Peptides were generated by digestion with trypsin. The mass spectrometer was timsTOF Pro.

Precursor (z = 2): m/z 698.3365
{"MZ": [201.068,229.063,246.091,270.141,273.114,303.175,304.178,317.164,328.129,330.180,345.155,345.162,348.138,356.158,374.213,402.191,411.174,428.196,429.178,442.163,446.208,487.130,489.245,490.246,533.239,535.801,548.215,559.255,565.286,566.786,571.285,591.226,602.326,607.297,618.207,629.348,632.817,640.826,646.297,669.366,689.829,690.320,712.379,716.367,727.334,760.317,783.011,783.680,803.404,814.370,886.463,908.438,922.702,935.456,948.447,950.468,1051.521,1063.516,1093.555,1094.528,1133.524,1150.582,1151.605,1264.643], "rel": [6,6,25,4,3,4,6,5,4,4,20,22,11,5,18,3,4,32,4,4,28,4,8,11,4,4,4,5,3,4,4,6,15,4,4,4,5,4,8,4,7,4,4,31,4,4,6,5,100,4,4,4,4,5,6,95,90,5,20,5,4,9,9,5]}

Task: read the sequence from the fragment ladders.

With m/z 698.3365 and charge 2+, the precursor has a neutral mass of 1394.658 Da.

Beginning at water plus a proton (19.018), read the y ions from the C-terminus:
y2 303.175: +284.157 = a gap (could be Q + R, in either order)
y3 374.213: +71.038 = A
y4 489.245: +115.032 = D
y5 602.326: +113.081 = L/I
y6 716.367: +114.041 = N
y7 803.404: +87.037 = S
y8 950.468: +147.064 = F
y9 1051.521: +101.053 = T
y10 1150.582: +99.061 = V
y11 1264.643: +114.061 = N
From the last y ion to the whole peptide (MH+): 131.02 = M

Here is the b series, read from the N-terminus and starting from a proton (1.007):
b2 246.091: +245.084 = a gap (could be M + N, in either order)
b3 345.162: +99.071 = V
b4 446.208: +101.046 = T

Together the steps give MNVTFSNLDA[284.157], with each open stretch written as its mass. Mass does not tell L from I, so L stands for either.

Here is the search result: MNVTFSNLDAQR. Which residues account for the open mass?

QR weighs 284.160, for the gap of 284.157.
Total: 1394.661 Da calculated, 1394.658 Da from the precursor.

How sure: high
Fragment annotation: y2 at 303.18 | y3 at 374.21 | y4 at 489.25 | y5 at 602.33 | y6 at 716.37 | y7 at 803.40 | y8 at 950.47 | y9 at 1051.52 | y10 at 1150.58 | y11 at 1264.64 | y11^2 at 632.82 | b2 at 246.09 | b3 at 345.16 | b4 at 446.21 | y10-18^2 at 566.79 | b2-17 at 229.06 | b3-17 at 328.13 | b4-18 at 428.20 | b4-17 at 429.18 | a3 at 317.16 | p-17^2 at 689.83